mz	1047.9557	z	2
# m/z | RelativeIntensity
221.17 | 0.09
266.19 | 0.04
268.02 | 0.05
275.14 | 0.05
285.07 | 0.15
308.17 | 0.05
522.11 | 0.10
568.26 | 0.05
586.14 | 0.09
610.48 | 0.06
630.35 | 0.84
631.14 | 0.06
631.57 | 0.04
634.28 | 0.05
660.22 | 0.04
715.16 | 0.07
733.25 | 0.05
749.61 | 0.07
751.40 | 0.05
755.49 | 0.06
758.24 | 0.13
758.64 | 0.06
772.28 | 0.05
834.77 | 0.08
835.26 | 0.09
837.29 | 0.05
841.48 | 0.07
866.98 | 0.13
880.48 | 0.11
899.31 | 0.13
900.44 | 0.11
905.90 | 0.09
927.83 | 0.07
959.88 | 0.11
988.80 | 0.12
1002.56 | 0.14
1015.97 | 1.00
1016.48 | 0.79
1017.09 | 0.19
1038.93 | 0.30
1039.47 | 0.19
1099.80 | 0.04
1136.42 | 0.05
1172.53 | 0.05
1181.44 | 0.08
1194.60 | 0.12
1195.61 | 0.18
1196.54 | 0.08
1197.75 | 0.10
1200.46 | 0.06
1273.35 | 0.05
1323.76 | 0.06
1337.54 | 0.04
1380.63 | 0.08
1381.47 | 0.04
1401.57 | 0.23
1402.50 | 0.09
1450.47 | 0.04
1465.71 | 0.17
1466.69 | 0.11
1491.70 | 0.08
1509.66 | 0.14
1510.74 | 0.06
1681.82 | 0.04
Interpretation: M(+15.99)HEGDEGPGHHHKPGLGEGT - 95%
Formula: C86H127N29O31S
Share of listed intensity explained: 39%
Bond coverage: 10 of 19
Cleavage: one end was not made by the enzyme
Stretches of unproven order: M1-H2, G4-D5, P8-H11, P14-L16, G17-E18, G19-T20
Labelled peaks: 268.02 is b2-NH3+; 285.07 is b2+; 568.26 is b5-H2O+; 586.14 is b5+; 630.35 is y7+; 715.16 is b6+; 733.25 is b13++; 755.49 is y15++; 758.24 is y8+; 772.28 is b7+; 866.98 is b16++; 905.90 is y18++; 959.88 is b18++; 1038.93 is parent-H2O++; 1172.53 is a11+; 1200.46 is b11+; 1323.76 is y13+; 1337.54 is b12+; 1380.63 is y14+; 1381.47 is y14+ 13C; 1465.71 is b13+; 1466.69 is b13+ 13C; 1491.70 is y15-H2O+; 1509.66 is y15+; 1510.74 is y15+ 13C; 1681.82 is y17+

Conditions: Proteolytic enzyme: trypsin. The experiment used Orbitrap Fusion as its mass spectrometer. The fragment scans are low resolution (about ±0.5 m/z).